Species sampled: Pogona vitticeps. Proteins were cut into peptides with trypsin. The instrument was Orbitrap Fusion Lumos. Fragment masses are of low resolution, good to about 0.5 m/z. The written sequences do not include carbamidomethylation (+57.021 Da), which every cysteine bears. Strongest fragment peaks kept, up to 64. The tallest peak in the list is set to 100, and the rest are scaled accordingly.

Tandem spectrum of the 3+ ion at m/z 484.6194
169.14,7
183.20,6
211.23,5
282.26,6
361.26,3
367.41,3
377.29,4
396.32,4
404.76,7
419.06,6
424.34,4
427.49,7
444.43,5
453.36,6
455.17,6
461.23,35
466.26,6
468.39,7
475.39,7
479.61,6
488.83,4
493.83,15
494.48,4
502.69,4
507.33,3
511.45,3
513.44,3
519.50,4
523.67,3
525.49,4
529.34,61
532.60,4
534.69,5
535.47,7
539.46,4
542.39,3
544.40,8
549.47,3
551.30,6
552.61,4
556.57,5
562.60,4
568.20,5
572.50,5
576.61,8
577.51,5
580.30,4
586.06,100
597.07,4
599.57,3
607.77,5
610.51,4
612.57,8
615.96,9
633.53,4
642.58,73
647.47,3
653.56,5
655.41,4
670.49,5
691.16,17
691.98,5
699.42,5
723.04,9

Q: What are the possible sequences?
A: APIIAVTRNAQAAR, 0.99

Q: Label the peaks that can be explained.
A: b2 (169.14), b3 (282.26), y13+++ (461.23), b5 (466.26), y9++ (493.83), y10++ (529.34), y11++ (586.06), y12++ (642.58), y13++ (691.16)

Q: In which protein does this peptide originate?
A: Pyruvate kinase (PKM, A0ABM5EXZ5), residues 486 to 499.

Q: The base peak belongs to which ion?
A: m/z 586.06 is due to y11++, that is, the last 11 residues (IAVTRNAQAAR), charge 2+.